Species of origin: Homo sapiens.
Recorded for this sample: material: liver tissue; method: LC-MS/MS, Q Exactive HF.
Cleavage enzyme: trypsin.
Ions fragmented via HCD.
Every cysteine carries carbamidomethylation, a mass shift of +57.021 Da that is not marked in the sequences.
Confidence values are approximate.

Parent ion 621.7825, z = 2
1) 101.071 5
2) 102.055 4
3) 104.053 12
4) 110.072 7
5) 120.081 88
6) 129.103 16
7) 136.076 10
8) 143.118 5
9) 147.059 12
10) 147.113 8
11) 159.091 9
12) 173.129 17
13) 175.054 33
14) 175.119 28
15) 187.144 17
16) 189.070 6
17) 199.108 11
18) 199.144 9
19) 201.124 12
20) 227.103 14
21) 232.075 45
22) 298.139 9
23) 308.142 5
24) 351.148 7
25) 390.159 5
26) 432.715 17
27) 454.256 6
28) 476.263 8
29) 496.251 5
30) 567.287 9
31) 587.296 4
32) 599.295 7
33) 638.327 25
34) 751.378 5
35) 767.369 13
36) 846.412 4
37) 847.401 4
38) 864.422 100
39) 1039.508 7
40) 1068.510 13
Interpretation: [Carbamyl]-MGFPEAASSFR - firm, 99%
Formula: C54H79N15O17S
Error: +0.4 ppm
Intensity explained: 73%
Bonds covered: 8 of 10
Organism: Homo sapiens
Observed mass: 1241.550 Da
Annotation: 102.055 [E immonium]; 104.053 [M immonium]; 120.081 [F immonium]; 147.059 [a1]; 175.054 [b1]; 175.119 [y1]; 199.108 [internal PE-CO]; 227.103 [internal PE]; 232.075 [b2]; 298.139 [internal PEA]; 351.148 [a3]; 432.715 [y8++]; 496.251 [y4]; 567.287 [y5]; 638.327 [y6]; 767.369 [y7]; 846.412 [y8-H2O]; 847.401 [y8-NH3]; 864.422 [y8]; 1068.510 [y10]